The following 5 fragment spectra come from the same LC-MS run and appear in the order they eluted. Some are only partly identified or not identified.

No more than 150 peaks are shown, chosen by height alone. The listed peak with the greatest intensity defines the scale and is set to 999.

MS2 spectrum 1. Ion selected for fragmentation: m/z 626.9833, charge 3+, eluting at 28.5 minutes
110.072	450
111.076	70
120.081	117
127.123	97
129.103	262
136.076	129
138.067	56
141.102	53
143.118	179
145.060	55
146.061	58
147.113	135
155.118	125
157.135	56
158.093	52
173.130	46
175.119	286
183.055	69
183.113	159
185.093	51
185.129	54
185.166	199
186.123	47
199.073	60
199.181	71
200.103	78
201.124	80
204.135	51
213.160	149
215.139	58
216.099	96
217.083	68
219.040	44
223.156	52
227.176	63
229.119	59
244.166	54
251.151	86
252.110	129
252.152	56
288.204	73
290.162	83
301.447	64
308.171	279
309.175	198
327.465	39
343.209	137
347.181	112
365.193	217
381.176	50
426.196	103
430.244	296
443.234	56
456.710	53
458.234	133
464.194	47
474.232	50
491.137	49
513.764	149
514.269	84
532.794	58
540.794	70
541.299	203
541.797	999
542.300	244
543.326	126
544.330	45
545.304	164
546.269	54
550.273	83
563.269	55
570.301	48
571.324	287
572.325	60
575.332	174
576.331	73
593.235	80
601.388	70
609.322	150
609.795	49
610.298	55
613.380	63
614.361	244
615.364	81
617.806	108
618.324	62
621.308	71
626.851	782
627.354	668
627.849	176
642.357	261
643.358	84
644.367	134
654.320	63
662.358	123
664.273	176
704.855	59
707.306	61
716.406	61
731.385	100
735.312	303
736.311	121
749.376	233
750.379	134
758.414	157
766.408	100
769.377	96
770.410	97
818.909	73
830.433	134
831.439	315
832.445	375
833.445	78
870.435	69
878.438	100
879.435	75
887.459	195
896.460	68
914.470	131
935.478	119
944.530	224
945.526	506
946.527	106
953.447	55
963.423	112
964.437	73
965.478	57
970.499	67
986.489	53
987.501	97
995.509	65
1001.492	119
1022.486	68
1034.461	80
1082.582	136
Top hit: HNLPLSSESGSQAIS[Formyl]PAR (prob. 0.65); HNLPLSSESGS[Formyl]QAISPAR (prob. 0.20)
Same sequence; the site is what is uncertain.
Protein: pancreatic elastase II (ela2, F1Q5I4)
Residues: 86-103
Protein's organism: Danio rerio
Ion assignments (first sequence):
imm H	110.072
imm H 13C	111.076
y1-NH3	158.093
y1	175.119
b2	252.110
y3	343.209
b3-H2O	347.181
b3	365.193
y4	458.234
b9-H2O^2	474.232
b11-H2O^2	546.269
y5	571.324
y5 13C	572.325
b5	575.332
b5 13C	576.331
b12-H2O^2	610.298
p-NH3^3	621.308
y6	642.357
y6 13C	643.358
b6	662.358
b7-H2O	731.385
y7	770.410
b8	878.438
b8 13C	879.435
y9-H2O	896.460
y9	914.470
b9	965.478
y10	1001.492
b10	1022.486

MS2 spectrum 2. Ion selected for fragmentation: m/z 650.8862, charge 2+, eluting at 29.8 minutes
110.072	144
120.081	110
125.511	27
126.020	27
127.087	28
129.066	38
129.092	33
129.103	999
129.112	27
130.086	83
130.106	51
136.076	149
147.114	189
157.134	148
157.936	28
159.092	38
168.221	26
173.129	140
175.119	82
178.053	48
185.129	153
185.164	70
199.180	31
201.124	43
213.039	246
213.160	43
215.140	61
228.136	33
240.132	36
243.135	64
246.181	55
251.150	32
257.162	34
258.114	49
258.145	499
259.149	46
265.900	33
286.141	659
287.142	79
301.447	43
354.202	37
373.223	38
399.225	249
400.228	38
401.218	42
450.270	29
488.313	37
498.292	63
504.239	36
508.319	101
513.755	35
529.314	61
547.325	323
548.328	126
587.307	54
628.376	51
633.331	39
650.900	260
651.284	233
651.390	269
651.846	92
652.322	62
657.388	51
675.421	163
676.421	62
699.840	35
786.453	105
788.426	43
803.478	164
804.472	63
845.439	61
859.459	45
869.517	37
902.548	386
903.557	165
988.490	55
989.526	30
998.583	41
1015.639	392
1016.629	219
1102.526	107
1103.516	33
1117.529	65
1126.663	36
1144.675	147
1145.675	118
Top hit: [Carbamidomethyl]-VEIVQKPFGVK (prob. 0.80)
Ion assignments:
imm F	120.081
a1	129.103
y1-NH3	130.086
a1 13C	130.106
y1	147.114
IV-CO internal	185.164
IV internal	213.160
EI-CO internal	215.140
VQ internal	228.136
EI internal	243.135
y2	246.181
QK internal	257.162
a2	258.145
a2 13C	259.149
b2	286.141
b2 13C	287.142
KPF internal	373.223
b3	399.225
b3 13C	400.228
PFGV internal	401.218
y4	450.270
b4	498.292
y9^2	508.319
y5	547.325
y5 13C	548.328
y6	675.421
y6 13C	676.421
y7-NH3	786.453
y7	803.478
y8	902.548
y8 13C	903.557
y9	1015.639
y10-H2O	1126.663
y10	1144.675
y10 13C	1145.675

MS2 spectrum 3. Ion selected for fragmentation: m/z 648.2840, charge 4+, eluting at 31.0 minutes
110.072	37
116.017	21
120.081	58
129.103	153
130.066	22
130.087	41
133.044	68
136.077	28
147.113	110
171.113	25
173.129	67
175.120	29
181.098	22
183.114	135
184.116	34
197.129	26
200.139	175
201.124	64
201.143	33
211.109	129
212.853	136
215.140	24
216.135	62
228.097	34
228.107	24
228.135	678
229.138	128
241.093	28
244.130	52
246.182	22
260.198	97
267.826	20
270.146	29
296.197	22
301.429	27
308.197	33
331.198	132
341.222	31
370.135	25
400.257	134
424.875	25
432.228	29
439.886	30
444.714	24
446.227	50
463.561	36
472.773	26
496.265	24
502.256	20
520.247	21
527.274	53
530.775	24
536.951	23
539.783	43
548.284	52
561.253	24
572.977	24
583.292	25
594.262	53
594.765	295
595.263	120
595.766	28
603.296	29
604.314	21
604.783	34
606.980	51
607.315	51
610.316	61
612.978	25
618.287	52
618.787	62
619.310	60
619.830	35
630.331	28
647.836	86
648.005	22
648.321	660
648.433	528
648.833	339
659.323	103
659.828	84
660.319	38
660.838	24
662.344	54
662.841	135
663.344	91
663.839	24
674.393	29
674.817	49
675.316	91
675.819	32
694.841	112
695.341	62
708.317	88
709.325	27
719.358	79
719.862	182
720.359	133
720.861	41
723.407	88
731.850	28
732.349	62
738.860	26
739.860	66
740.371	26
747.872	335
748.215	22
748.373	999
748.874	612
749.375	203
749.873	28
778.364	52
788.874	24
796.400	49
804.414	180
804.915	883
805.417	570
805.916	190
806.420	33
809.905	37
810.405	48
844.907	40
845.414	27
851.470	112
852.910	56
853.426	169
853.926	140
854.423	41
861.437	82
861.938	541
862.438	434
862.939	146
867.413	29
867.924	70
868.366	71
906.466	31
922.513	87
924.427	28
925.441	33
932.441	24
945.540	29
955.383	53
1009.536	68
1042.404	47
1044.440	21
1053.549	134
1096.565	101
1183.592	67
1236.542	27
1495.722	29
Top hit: LKDELHHSGWNAC[Carbamidomethyl]SSC[Carbamidomethyl]FDDPSK (prob. 0.90)
Protein: Methanethiol oxidase (selenbp1, Q6PHD9)
Residues: 68-89
Protein's organism: Danio rerio
Termini: one end was not made by the enzyme
Ion assignments:
imm H	110.072
imm F	120.081
y1-H2O	129.103
y1-NH3	130.087
imm C(cam)	133.044
y1	147.113
y2-H2O	216.135
y3	331.198
b11^3	439.886
y4	446.227
b12^3	463.561
y5	561.253
b11^2	659.323
b11^2 13C	659.828
b12^2	694.841
b12^2 13C	695.341
y6	708.317
y6 13C	709.325
y7	868.366
y8	955.383
y9	1042.404
y18-NH3^2	1044.440

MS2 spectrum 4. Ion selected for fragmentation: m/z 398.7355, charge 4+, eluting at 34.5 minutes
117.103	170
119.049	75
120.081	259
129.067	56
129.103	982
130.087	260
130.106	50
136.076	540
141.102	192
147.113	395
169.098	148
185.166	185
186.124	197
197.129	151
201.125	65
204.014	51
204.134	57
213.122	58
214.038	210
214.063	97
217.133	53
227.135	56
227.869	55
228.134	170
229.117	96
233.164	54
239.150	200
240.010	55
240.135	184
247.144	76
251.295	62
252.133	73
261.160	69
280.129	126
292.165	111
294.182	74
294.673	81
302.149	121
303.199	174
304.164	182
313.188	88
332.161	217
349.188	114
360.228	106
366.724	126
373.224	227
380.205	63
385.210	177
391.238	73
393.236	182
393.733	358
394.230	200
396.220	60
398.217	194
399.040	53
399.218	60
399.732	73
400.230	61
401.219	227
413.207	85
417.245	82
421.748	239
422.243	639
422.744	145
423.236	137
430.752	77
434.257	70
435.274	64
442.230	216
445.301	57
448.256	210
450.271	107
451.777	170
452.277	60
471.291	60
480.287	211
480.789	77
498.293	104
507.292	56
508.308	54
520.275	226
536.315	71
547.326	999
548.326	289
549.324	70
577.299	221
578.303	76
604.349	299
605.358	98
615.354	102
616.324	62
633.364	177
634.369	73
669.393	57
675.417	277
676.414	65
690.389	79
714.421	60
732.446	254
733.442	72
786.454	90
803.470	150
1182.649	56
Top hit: YKVEIVQK[Carbamidomethyl]PFGVK (prob. 0.45); YK[Carbamidomethyl]VEIVQKPFGVK (prob. 0.10); [Carbamidomethyl]-YKVEIVQKPFGVK (prob. 0.10)
Same sequence; the site is what is uncertain.
Ion assignments (first sequence):
imm F	120.081
y1-H2O	129.103
y1-NH3	130.087
y1-H2O 13C	130.106
imm Y	136.076
y1	147.113
b4-NH3^2	252.133
b2	292.165
PFG internal	302.149
y3	303.199
FGV internal	304.164
b6^2	366.724
b3-H2O	373.224
b3	391.238
PFGV internal	401.219
b7-H2O^2	421.748
y7-NH3^2	422.243
y7-NH3^2 13C	422.744
b7^2	430.752
y11^3	434.257
y4	450.271
y8^2	480.287
y8^2 13C	480.789
b4	520.275
y5	547.326
y5 13C	548.326
b5-H2O	615.354
b5-NH3	616.324
b5	633.364
b5 13C	634.369
b6-H2O	714.421
y6	732.446

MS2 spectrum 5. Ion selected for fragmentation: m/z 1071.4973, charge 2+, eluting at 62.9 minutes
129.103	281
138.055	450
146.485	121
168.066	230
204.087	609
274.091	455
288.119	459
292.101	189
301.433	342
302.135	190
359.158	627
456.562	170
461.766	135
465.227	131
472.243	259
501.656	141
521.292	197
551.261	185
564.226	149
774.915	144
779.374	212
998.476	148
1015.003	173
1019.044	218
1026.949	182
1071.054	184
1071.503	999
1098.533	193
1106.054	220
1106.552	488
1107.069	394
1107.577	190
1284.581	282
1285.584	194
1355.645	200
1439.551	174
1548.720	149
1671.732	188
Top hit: [Carbamidomethyl]-TEALSNNAGEDFDTVLSSSK (prob. 0.25); TE[Carbamidomethyl]ALSNNAGEDFDTVLSSSK (prob. 0.15)
Same sequence; the site is what is uncertain.
Ion assignments (first sequence):
y1-H2O	129.103
b2	288.119
b3	359.158
b4	472.243
y5	521.292
p^2	1071.503
y10	1098.533
y12	1284.581
y12 13C	1285.584
y13	1355.645

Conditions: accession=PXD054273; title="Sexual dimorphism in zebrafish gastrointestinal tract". The biological source of the sample is Danio rerio. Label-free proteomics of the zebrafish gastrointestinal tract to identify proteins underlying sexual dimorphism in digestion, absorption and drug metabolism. The sample: material: gastrointestinal tract. Proteins were digested with trypsin. Acquisition details: instrument Q Exactive HF, fragmentation HCD.